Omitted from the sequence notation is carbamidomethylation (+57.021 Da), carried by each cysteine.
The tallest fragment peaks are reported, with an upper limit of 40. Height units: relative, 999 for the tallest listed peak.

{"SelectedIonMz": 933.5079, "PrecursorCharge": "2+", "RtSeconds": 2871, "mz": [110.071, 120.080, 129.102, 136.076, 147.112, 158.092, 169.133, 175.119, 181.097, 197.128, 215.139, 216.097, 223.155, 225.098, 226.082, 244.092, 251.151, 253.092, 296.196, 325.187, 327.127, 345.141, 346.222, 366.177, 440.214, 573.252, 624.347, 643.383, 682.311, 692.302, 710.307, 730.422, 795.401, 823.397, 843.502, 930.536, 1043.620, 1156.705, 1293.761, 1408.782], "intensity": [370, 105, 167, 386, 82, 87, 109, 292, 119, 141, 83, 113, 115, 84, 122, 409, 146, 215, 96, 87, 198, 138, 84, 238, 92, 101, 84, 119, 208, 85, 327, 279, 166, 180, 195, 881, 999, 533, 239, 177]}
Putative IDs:
  NETLDHLISLSGAVQLR | high, 99%
PTMs: none | Formula: C80H136N24O27 | Calculated mass: 1865.0007 Da | Precursor mass error: +0.3 ppm | Observed mass: 1865.001 Da
Explained peaks: y1 = 175.12, y6 = 643.38, y7 = 730.42, y8 = 843.50, y9 = 930.54, y10 = 1043.62, y11 = 1156.71, y12 = 1293.76, y13 = 1408.78, b2 = 244.09, b3 = 345.14, b5 = 573.25, b6 = 710.31, b7 = 823.40, y1-NH3 = 158.09, b2-H2O = 226.08, b3-H2O = 327.13, b4-H2O = 440.21, b6-H2O = 692.30, a2 = 216.10, a6 = 682.31, a7 = 795.40, int(TL-H2O) = 197.13, int(TL) = 215.14, int(HL-CO) = 223.16, int(DH-CO) = 225.10, int(HL) = 251.15, int(DH) = 253.09, int(LDH) = 366.18, imm(H) = 110.07

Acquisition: Conditions of this sample: run type: standard. Note that fragmentation was by HCD. Source: synthetic peptides.